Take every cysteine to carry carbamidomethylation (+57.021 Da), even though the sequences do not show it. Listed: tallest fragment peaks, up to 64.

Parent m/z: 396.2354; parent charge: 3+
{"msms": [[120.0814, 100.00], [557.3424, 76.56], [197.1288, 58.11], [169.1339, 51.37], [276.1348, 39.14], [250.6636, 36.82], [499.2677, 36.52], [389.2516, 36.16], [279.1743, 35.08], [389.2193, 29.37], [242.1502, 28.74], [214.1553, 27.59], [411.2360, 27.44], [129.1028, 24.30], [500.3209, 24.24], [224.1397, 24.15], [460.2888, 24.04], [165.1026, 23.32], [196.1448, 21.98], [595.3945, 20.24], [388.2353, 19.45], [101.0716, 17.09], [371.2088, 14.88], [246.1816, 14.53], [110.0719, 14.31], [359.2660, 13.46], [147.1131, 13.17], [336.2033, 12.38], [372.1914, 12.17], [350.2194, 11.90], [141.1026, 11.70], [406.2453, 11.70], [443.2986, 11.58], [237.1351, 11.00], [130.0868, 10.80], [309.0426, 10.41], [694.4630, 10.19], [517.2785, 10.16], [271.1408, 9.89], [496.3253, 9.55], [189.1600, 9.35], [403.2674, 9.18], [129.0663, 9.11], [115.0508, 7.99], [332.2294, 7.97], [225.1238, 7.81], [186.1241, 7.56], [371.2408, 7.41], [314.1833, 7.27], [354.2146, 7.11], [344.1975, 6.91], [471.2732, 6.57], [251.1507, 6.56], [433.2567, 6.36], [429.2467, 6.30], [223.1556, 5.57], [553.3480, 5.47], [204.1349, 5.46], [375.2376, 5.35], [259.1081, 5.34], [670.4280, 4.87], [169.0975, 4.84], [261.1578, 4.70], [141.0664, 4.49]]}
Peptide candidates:
1) QLFQLPAK(gg)K: firm
Elemental formula: C55H91N15O14 | Calculated mass: 1185.6870 Da | Precursor error: -2.2 ppm | Explained intensity: 55% | Bonds covered: 7 of 8 | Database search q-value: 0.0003 | Species: Homo sapiens
Ion assignments:
| m/z | ion |
|---|---|
| 147.1131 | y(1) |
| 389.2516 | y(2) |
| 460.2888 | y(3) |
| 557.3424 | y(4) |
| 279.1743 | y(4)^2 |
| 670.4280 | y(5) |
| 242.1502 | b(2) |
| 389.2193 | b(3) |
| 517.2785 | b(4) |
| 129.1028 | y(1)-H2O |
| 130.0868 | y(1)-NH3 |
| 371.2408 | y(2)-H2O |
| 224.1397 | b(2)-H2O |
| 225.1238 | b(2)-NH3 |
| 371.2088 | b(3)-H2O |
| 372.1914 | b(3)-NH3 |
| 499.2677 | b(4)-H2O |
| 101.0716 | a(1) |
| 214.1553 | a(2) |
| 141.1026 | PA-CO internal |
| 169.0975 | PA internal |
| 261.1578 | LF internal |
| 276.1348 | FQ internal |
| 314.1833 | AK(gg) internal |
| 411.2360 | PAK(gg) internal |
| 120.0814 | Imm-F |

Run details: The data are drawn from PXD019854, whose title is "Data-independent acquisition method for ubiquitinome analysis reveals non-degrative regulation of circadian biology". The sample is from Homo sapiens. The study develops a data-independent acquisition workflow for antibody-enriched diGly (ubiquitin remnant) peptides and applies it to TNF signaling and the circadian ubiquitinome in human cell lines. Sample details: strain: U2OS; material: cells; treatment: MG132 (proteasome inhibitor); dose: 10 µM; time: 4 h; medium: DMEM with 10% fetal bovine serum; extract: diGly (K-ε-GG) antibody enrichment; fraction: pool P2. Digestion: trypsin. Instrument: Q Exactive, HCD.